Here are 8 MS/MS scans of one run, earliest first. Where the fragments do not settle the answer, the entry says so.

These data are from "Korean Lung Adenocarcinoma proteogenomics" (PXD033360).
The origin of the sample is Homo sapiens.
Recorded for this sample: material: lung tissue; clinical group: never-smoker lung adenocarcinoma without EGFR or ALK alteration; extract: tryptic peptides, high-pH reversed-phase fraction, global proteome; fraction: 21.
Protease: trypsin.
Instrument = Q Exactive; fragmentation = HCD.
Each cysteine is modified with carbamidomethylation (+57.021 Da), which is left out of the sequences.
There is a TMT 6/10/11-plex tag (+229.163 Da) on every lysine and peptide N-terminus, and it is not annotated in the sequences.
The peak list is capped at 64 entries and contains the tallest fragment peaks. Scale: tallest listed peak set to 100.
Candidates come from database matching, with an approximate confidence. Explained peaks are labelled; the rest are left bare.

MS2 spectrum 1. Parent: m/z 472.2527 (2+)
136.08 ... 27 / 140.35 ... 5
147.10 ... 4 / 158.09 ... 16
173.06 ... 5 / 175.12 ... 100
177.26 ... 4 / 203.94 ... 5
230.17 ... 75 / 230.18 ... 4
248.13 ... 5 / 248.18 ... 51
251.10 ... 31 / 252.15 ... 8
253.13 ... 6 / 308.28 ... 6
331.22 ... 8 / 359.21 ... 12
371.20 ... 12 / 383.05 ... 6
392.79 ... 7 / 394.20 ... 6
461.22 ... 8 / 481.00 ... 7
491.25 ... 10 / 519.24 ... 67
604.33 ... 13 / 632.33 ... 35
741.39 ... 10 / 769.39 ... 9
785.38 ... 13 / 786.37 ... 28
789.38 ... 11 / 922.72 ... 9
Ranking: unknown

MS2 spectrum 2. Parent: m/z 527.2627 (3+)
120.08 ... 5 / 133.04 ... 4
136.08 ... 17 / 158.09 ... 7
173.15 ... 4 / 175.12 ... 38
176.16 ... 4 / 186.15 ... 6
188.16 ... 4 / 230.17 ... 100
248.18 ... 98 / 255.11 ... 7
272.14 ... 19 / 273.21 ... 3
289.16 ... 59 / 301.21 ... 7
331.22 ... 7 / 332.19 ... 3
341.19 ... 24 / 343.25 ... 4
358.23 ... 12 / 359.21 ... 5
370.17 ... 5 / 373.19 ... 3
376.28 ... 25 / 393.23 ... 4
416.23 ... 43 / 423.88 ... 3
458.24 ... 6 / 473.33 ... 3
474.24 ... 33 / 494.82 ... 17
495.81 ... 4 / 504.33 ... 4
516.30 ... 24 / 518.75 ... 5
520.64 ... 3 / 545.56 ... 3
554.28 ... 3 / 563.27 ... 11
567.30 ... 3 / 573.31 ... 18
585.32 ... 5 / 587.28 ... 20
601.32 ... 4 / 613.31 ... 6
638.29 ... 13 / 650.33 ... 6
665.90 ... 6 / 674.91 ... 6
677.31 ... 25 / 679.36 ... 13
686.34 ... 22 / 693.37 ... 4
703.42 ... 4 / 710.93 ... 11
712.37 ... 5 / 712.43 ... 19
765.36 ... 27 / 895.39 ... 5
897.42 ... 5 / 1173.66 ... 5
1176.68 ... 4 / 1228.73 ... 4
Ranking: not identified

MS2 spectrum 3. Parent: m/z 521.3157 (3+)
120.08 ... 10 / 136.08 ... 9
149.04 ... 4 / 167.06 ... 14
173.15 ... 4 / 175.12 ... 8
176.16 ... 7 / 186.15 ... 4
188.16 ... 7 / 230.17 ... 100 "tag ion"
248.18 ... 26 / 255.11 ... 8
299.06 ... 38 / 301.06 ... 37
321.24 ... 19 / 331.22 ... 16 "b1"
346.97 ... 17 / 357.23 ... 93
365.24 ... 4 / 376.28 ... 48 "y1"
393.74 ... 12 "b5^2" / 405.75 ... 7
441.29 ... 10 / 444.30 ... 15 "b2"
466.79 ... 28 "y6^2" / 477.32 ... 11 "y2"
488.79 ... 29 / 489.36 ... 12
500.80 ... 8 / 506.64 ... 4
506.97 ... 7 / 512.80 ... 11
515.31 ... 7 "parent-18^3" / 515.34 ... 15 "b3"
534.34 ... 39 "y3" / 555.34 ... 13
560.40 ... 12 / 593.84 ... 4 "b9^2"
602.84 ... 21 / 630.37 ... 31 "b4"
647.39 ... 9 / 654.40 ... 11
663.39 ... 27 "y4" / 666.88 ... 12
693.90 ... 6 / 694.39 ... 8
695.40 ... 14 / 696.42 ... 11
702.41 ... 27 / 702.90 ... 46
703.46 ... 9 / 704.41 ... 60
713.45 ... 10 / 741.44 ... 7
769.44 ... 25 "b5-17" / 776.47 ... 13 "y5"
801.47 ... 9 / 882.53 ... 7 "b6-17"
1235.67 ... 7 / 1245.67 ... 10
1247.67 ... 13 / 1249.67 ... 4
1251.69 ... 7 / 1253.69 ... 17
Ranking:
1. TLADRLEGTK | 99%

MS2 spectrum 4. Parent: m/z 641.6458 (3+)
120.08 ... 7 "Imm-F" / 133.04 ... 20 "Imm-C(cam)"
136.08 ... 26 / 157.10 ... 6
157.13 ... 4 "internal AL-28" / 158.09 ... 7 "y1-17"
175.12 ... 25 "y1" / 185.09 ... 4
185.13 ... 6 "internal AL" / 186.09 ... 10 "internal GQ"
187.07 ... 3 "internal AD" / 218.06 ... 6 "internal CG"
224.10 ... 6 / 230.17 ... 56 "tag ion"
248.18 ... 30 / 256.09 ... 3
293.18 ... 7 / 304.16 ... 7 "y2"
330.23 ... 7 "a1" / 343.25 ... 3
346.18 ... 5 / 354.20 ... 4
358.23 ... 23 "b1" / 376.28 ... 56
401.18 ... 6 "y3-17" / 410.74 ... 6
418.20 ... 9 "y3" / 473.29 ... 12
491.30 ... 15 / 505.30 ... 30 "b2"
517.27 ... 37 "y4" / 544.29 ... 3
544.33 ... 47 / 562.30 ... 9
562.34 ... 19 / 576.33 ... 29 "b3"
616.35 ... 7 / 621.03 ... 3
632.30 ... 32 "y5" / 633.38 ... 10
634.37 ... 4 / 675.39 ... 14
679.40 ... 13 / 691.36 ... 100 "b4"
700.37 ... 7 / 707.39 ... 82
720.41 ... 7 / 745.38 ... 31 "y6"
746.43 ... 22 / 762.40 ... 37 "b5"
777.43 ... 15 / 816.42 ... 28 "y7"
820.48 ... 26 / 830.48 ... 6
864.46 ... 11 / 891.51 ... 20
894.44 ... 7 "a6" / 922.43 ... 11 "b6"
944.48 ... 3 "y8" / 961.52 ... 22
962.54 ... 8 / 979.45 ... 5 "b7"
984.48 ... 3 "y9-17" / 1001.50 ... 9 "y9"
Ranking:
1. QFADACGQALDVNER | 99%
Likely interfering peptide: SGVAYIAAPSGSAADK/3 at m/z 641.69, with y1 376.28, b3 473.29, y2 491.30, b4 544.33, y3 562.34, y4 633.38, b5 707.39, y5 720.41, y6 777.43, b6 820.48, y7 864.46, b7 891.51, y8 961.52

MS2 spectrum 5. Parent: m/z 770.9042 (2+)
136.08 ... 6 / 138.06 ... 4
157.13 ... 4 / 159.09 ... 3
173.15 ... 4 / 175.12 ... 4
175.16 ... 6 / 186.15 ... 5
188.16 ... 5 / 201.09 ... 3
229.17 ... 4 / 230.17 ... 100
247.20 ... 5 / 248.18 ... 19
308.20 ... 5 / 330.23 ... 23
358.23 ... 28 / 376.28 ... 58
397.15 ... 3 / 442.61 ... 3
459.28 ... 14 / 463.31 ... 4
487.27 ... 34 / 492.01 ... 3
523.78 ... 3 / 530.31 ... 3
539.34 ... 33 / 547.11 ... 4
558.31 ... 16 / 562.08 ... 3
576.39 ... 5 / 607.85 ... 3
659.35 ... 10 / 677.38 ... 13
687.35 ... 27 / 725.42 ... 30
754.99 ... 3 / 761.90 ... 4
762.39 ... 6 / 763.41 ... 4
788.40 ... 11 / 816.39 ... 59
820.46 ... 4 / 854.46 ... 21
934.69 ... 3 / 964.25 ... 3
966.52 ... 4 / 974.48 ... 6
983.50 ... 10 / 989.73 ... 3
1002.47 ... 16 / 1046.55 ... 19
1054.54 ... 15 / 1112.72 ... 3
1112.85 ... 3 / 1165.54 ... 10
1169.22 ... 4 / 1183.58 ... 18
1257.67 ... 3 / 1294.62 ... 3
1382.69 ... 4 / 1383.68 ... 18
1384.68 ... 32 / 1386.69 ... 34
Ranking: unassigned

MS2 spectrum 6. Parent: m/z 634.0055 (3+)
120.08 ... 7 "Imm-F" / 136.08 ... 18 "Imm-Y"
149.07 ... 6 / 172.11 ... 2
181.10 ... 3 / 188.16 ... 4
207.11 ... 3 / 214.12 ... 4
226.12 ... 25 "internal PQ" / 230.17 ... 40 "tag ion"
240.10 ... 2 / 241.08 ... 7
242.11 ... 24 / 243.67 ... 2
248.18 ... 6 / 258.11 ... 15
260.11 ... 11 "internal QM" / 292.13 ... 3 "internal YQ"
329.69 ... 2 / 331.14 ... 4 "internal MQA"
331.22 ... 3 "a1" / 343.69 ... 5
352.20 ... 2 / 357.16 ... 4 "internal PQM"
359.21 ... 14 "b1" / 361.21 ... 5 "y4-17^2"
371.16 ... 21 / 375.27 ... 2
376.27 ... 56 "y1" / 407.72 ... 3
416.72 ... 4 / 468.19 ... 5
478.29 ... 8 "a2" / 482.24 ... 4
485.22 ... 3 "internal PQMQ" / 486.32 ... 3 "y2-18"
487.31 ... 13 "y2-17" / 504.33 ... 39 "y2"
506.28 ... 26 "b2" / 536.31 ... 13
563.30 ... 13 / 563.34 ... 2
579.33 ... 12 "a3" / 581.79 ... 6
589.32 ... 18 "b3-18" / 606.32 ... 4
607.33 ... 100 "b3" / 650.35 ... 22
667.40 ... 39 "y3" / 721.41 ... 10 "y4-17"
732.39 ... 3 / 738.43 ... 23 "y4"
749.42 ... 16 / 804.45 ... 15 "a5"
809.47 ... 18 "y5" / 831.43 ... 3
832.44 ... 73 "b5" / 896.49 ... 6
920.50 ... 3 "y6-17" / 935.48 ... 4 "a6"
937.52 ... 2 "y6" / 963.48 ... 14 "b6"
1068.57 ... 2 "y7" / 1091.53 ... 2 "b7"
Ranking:
1. EFTPQMQAAYQK | 99%

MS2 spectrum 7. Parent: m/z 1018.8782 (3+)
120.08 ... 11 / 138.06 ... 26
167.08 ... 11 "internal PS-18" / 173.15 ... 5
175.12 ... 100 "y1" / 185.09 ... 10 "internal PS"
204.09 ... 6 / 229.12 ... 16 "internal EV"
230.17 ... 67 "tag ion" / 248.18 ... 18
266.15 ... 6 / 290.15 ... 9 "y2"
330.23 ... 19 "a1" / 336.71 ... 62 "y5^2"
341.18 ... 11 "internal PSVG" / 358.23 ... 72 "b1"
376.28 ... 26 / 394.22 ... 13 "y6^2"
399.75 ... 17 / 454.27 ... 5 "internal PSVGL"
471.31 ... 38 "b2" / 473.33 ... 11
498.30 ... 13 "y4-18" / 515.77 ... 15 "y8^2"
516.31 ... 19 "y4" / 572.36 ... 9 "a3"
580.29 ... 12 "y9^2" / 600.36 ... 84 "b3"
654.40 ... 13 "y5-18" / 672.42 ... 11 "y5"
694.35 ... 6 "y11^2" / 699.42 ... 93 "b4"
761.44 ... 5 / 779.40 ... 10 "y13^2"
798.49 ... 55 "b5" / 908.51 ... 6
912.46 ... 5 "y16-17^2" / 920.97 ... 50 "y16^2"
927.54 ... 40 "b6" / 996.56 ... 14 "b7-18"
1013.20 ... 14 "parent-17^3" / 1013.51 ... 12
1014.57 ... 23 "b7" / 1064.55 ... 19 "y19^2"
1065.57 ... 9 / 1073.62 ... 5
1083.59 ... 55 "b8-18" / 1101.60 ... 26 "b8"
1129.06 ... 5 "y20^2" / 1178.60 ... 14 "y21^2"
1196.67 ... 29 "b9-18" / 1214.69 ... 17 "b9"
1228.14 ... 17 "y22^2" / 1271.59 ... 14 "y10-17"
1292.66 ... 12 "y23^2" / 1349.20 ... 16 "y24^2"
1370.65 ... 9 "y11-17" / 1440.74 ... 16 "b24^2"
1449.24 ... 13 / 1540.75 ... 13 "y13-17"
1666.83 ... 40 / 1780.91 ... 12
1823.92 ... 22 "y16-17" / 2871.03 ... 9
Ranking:
1. QLEVVESSIPSVGLVEENEDRLIDR | 99%

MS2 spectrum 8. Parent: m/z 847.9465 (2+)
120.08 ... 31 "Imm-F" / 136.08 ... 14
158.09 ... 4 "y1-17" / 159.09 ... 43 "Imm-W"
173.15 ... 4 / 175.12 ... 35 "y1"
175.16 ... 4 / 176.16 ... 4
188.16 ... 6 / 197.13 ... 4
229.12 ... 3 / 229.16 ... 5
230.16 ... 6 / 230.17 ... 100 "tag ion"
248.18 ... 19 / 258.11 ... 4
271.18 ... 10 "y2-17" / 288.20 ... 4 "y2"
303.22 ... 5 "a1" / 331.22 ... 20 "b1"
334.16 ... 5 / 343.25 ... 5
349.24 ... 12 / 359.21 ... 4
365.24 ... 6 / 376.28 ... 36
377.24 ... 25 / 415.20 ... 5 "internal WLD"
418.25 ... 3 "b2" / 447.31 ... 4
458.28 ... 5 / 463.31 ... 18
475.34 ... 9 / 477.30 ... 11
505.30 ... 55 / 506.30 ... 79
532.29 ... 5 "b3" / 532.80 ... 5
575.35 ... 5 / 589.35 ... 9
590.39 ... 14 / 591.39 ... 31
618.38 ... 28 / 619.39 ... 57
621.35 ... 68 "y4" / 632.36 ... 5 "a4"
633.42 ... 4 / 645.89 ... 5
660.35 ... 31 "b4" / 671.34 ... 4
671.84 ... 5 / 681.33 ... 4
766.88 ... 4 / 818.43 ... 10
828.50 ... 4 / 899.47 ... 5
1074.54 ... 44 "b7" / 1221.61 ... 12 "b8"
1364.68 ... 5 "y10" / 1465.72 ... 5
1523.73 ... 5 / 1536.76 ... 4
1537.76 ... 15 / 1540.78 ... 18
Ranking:
1. TSNQWLDFWLR | 99%